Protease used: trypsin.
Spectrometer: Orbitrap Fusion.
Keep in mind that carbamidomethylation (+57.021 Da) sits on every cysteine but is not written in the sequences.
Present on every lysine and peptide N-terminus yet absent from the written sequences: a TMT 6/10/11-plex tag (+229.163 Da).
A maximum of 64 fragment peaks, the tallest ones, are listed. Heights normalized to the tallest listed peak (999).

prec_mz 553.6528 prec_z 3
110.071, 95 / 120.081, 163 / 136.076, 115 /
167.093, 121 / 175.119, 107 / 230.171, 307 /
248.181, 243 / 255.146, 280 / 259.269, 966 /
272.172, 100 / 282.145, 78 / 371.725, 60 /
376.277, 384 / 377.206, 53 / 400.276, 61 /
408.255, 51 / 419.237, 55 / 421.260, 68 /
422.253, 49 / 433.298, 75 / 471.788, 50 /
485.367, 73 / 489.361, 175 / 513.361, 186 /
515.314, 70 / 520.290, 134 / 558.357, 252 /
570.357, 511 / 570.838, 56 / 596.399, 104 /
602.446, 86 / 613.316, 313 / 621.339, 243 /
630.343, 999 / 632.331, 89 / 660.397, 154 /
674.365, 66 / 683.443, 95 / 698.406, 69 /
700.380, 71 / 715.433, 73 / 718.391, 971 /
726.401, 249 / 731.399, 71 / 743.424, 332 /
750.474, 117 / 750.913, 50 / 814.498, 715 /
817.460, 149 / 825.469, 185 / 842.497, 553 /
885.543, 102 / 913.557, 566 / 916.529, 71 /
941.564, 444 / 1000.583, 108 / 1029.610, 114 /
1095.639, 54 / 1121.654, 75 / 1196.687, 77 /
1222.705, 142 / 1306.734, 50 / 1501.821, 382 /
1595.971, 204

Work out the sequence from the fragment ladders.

From precursor m/z 553.6528 and charge 3+, the neutral mass comes to 1657.937 Da.

y ladder as read from the C-terminus, with water plus a proton (19.018) as the base:
y1 175.119: +156.101 = R
y2 272.172: +97.053 = P
y3 419.237: +147.065 = F
y4 520.290: +101.053 = T
y5 621.339: +101.049 = T
y6 718.391: +97.052 = P
y7 817.460: +99.069 = V
y8 916.529: +99.069 = V
y9 1029.610: +113.081 = L/I
From the end of the y ladder to the whole peptide (MH+): 629.33 = an unresolved gap

b series, read from the N-terminus, starting from a proton (1.007):
b2 515.314: +514.307 = a gap that fits E + R, or V + W, after taking off the terminal +229.16 (order open)
b3 630.343: +115.029 = D
b4 743.424: +113.081 = L/I
b5 842.497: +99.073 = V
b6 941.564: +99.067 = V

So far the sequence reads [gap 514.307]DLVVPTTFPR, with masses in place of the unread parts. Any L could be I.

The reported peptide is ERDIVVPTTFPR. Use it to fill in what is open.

514.307: [TMT6plex]-ER, 514.307 by calculation
Its calculated mass is 1657.935 Da, and the precursor gives 1657.937.

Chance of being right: 98%
Ions assigned: 120.081: imm F; 175.119: y1; 230.171: tag ion; 255.146: y2-NH3; 272.172: y2; 419.237: y3; 515.314: b2; 520.290: y4; 613.316: b3-NH3; 621.339: y5; 630.343: b3; 700.380: y6-H2O; 715.433: a4; 718.391: y6; 726.401: b4-NH3; 743.424: b4; 814.498: a5; 817.460: y7; 825.469: b5-NH3; 842.497: b5; 916.529: y8; 941.564: b6; 1029.610: y9; 1121.654: b8-H2O; 1222.705: b9-H2O